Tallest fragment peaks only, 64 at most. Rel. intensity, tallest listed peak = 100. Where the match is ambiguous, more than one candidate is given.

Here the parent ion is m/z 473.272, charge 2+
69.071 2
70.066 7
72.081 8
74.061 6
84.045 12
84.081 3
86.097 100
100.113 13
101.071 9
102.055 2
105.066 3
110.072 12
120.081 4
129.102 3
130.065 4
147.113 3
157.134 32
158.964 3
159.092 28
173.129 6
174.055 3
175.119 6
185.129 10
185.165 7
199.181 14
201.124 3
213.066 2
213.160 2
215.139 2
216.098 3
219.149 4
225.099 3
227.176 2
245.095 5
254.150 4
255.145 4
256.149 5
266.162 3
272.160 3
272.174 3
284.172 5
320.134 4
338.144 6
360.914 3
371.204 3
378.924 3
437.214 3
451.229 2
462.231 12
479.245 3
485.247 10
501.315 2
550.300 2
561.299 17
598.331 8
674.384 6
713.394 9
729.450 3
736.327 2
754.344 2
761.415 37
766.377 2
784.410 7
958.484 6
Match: AISLVSAER (secure)
Mods: none
Formula: C40H72N12O14
Calculated mass: 944.5291 Da
Bond coverage: 5 of 8
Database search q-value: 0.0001
Protein: DEAD-box ATP-dependent RNA helicase (NVIE_022610, A0A060HM29)
Protein positions: 342-350
Protein's organism: Nitrososphaera viennensis
Peak identities:
175.119,y1
462.231,y4
561.299,y5
674.384,y6
761.415,y7
185.129,b2
272.160,b3
254.150,b3-H2O
157.134,a2
173.129,IS-CO internal
185.165,LV-CO internal
201.124,IS internal
213.160,LV internal
72.081,imm. V
84.045,imm. E-H2O
86.097,imm. L/I
102.055,imm. E

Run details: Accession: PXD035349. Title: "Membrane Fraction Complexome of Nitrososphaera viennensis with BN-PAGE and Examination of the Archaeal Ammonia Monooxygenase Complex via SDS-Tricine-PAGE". The biological material was derived from Nitrososphaera viennensis EN76. The study characterises the membrane protein complexes of the ammonia-oxidizing archaeon Nitrososphaera viennensis to determine the subunit composition of the ammonia monooxygenase (AMO) complex. Membrane proteins from bioreactor-grown cells were separated by blue native PAGE, and gel bands were analysed by proteomics. The main AMO band was further resolved by SDS-Tricine-PAGE, and an AmoC band was digested with trypsin, chymotrypsin or GluC to distinguish AmoC homologs. Sample conditions: strain: EN76; material: membrane fraction; medium: freshwater medium with ammonium chloride and pyruvate; setting: continuous bioreactor culture; extract: n-dodecyl-beta-D-maltoside solubilised membrane proteins, gel bands. Proteolysis was carried out with trypsin. Data acquired on Q Exactive HF. These are deconvoluted peaks, so an ion of higher charge, the precursor included, can appear at its 1+ m/z.